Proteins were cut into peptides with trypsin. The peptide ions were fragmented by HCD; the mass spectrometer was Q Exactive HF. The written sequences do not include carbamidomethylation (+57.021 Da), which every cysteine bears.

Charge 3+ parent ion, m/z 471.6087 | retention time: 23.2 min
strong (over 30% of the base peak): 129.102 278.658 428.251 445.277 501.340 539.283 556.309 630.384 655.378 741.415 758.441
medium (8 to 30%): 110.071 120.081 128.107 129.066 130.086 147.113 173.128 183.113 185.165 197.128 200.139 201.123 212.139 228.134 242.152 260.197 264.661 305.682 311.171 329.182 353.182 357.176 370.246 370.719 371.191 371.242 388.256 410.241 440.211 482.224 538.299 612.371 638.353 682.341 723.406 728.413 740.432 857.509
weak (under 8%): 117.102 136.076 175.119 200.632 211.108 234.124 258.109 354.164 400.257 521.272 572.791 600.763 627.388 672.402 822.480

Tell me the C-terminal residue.
That is lysine (K).

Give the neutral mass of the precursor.
Subtract 1.00728 from the m/z and multiply the result by 3: 1411.804 Da.

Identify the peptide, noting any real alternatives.
1. KAEVQVQELQLK (99%)

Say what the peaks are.
129.102 = y1-H2O, 130.086 = y1-NH3, 147.113 = y1, 183.113 = b2-NH3, 200.139 = b2, 228.134 = internal VQ, 242.152 = internal LQ, 258.109 = internal QE, 260.197 = y2, 278.658 = b5²⁺, 311.171 = b3-H2O, 329.182 = b3, 353.182 = internal QEL-H2O, 357.176 = internal EVQ, 370.246 = y3-H2O, 370.719 = y6-H2O²⁺, 371.191 = internal QEL, 388.256 = y3, 400.257 = a4, 410.241 = b4-H2O, 428.251 = b4, 501.340 = y4, 538.299 = b5-H2O, 539.283 = b5-NH3, 556.309 = b5, 612.371 = y5-H2O, 630.384 = y5, 638.353 = b6-NH3, 655.378 = b6, 740.432 = y6-H2O, 741.415 = y6-NH3, 758.441 = y6, 857.509 = y7

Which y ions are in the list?
y1, y2, y3, y4, y5, y6 and y7.

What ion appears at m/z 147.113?
mz=147.113; ion=y1; description=the last residue (K), charge 1+